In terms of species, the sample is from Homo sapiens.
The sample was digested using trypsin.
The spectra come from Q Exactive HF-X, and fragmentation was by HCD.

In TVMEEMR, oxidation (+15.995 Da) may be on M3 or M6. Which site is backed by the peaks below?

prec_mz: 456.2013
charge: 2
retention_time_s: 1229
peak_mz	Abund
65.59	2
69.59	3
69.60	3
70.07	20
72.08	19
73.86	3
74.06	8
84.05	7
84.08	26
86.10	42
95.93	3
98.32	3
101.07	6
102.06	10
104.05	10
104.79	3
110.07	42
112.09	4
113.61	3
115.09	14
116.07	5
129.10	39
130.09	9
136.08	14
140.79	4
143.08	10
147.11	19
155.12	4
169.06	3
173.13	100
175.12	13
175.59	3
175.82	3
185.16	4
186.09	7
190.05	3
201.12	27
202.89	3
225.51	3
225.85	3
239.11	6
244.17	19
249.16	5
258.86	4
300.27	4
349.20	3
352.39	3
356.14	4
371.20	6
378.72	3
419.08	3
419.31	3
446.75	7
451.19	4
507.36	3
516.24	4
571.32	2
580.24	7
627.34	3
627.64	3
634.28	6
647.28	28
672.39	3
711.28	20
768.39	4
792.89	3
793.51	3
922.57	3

Ion evidence (y3+ at 451.19 and y4+ at 580.24) fits M6, not M3. So it is M6: TVMEEM(+15.99)R.

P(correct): 95%
Ions assigned:
mz,ion
175.12,y1+ +R
451.19,y3+ +EM(+15.99)
580.24,y4+ +E
711.28,y5+ +M
356.14,y5++
201.12,b2+ +TV
516.24,y4-CH4SO+
647.28,y5-CH4SO+
74.06,a1+
173.13,a2+
72.08,Imm-V
84.05,Imm-E-H2O
102.06,Imm-E
104.05,Imm-M
112.09,Imm-R-NH3